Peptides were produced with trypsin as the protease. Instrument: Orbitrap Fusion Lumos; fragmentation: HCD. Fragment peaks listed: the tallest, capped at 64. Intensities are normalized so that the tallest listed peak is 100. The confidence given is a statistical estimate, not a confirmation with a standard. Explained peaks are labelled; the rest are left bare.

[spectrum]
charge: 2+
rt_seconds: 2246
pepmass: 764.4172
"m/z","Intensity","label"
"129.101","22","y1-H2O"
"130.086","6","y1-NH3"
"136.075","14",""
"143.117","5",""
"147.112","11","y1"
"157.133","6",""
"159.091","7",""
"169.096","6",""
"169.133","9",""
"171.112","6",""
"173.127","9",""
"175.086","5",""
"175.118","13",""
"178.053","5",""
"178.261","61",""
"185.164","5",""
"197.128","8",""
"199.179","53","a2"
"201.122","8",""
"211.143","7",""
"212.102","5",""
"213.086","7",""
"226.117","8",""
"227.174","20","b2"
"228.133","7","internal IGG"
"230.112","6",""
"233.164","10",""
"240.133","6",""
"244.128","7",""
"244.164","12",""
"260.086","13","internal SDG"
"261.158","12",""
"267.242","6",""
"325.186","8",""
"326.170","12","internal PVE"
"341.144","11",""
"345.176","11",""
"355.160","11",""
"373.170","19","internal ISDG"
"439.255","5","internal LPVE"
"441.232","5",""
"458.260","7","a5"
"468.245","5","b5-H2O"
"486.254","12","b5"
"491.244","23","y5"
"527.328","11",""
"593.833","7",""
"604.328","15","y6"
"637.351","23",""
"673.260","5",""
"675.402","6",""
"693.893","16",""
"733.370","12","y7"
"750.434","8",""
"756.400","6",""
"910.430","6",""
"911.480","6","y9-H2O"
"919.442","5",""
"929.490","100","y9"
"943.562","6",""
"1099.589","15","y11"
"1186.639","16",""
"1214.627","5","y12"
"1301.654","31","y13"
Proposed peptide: LISDGLPVEIGGTEK
ID confidence: 99%
PTMs: none
Calculated mass: 1526.8192 Da
Share of listed intensity explained: 49%
Bond coverage: 9 of 14
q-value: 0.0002
Observed mass: 1526.820 Da